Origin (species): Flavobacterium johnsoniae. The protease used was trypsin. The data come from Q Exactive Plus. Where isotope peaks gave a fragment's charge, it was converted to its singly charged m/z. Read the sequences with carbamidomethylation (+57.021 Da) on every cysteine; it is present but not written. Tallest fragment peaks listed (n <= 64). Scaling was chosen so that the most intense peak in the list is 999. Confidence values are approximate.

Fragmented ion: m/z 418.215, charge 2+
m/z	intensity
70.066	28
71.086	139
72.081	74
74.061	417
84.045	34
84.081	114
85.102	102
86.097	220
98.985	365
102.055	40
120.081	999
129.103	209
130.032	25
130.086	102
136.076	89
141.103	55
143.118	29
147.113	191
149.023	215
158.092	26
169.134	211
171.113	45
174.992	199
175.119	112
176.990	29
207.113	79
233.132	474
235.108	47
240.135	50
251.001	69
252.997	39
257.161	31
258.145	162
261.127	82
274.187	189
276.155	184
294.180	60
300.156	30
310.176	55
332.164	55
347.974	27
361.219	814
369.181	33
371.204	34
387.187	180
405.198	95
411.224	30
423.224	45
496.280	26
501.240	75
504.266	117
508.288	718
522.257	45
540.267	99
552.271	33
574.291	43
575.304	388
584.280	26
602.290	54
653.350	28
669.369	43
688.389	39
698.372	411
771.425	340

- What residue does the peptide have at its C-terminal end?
  K = lysine.

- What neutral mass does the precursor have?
  The neutral mass is 834.415 Da, from (m/z − 1.00728) × 2.

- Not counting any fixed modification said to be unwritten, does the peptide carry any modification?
  Yes; oxidation on M1.

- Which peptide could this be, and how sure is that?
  {"M[Oxidation]IAVEEK": "almost certain"}

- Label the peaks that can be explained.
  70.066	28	?
71.086	139	?
72.081	74	imm(V)
74.061	417	?
84.045	34	imm(E-H2O)
84.081	114	imm(K-NH3)
85.102	102	?
86.097	220	imm(L/I)
98.985	365	?
102.055	40	imm(E)
120.081	999	?
129.103	209	y1-H2O+
130.032	25	?
130.086	102	y1-NH3+
136.076	89	?
141.103	55	?
143.118	29	?
147.113	191	y1+
149.023	215	?
158.092	26	?
169.134	211	?
171.113	45	?
174.992	199	?
175.119	112	?
176.990	29	?
207.113	79	?
233.132	474	a2+
235.108	47	?
240.135	50	?
251.001	69	?
252.997	39	?
257.161	31	?
258.145	162	y2-H2O+
261.127	82	b2+
274.187	189	?
276.155	184	y2+
294.180	60	?
300.156	30	int AVE
310.176	55	?
332.164	55	b3+
347.974	27	?
361.219	814	?
369.181	33	?
371.204	34	?
387.187	180	y3-H2O+
405.198	95	y3+
411.224	30	?
423.224	45	?
496.280	26	b5-CH4SO+
501.240	75	?
504.266	117	y4+
508.288	718	?
522.257	45	?
540.267	99	?
552.271	33	?
574.291	43	?
575.304	388	y5+
584.280	26	?
602.290	54	?
653.350	28	?
669.369	43	?
688.389	39	y6+
698.372	411	?
771.425	340	?

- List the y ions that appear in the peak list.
  y1, y2, y3, y4, y5 and y6.

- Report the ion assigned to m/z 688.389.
  m/z 688.389 corresponds to y6+, i.e. the last 6 residues (IAVEEK), charge 1+.

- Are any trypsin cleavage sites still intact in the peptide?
  None were missed.

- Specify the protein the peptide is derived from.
  DUF4197 domain-containing protein (SAMN05444388_10568, A0A1M5NN67), residues 209 to 215 (not unique: other genes encoding it, 1).